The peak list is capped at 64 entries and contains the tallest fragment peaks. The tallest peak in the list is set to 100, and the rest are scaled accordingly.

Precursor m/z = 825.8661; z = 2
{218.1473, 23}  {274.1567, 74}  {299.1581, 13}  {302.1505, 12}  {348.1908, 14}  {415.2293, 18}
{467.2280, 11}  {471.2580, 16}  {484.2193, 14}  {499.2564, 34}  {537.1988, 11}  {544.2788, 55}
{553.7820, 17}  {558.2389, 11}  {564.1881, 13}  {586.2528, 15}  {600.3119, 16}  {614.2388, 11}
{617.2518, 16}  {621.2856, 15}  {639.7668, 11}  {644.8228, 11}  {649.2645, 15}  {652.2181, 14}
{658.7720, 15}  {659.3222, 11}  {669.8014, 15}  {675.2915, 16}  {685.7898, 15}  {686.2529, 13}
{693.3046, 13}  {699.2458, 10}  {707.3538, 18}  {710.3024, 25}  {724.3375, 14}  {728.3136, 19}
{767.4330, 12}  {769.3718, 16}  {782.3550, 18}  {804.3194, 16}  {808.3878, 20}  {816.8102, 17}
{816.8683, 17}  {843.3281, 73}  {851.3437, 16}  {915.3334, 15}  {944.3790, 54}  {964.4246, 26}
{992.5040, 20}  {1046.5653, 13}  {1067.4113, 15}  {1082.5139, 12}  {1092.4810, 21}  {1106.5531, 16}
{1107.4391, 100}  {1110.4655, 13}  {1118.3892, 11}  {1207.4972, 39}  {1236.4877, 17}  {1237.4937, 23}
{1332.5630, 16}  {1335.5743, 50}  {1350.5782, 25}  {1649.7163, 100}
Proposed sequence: (cam)-MLLEYTDSSYDEK
Chance of being right: 65%
Close rivals: anything else 35%
Neutral mass: 1649.718 Da
Matched peaks: 274.1567 -> a2 | 302.1505 -> b2 | 415.2293 -> b3 | 544.2788 -> b4 | 675.2915 -> y11(2+) | 707.3538 -> b5 | 710.3024 -> y6-H2O | 728.3136 -> y6 | 808.3878 -> b6 | 816.8683 -> p-H2O(2+) | 843.3281 -> y7 | 944.3790 -> y8 | 1107.4391 -> y9 | 1236.4877 -> y10 | 1237.4937 -> y10 13C | 1332.5630 -> y11-NH3

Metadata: Sample source (organism): Mus musculus. Sample details: method: nanoLC-MS/MS, timsTOF Pro. The proteins were cleaved with trypsin.